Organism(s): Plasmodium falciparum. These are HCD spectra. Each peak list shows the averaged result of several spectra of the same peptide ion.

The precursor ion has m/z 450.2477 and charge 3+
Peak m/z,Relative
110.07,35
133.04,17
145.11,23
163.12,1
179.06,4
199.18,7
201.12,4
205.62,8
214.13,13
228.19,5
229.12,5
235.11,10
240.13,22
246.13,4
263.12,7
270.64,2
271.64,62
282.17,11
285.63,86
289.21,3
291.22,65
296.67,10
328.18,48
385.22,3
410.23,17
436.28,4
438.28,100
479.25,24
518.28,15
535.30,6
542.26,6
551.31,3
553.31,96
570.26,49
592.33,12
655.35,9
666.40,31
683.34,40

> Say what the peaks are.
291.22	y_1 +K[+144.1021]
438.28	y_2 +F
553.31	y_3 +D
666.40	y_4 +I
282.17	b_1 +[+144.1021]-H
410.23	b_2 +Q
205.62	b_2^2
570.26	b_3 +C[+57.0215]
285.63	b_3^2
683.34	b_4 +L
535.30	y_3-H2O
542.26	a_3
655.35	a_4
201.12	int(ID-CO)
229.12	int(ID)
110.07	imm(H)
133.04	imm(C(cam))
145.11	intact tag

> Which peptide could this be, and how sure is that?
[+144.1021]-HQC[+57.0215]LIDFK[+144.1021] - very high

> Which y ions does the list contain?
y1, y2, y3 and y4.

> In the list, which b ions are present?
b1, b2, b3 and b4.

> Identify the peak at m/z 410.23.
That peak, m/z 410.23, is b_2: the first 2 residues (HQ), charge 1+.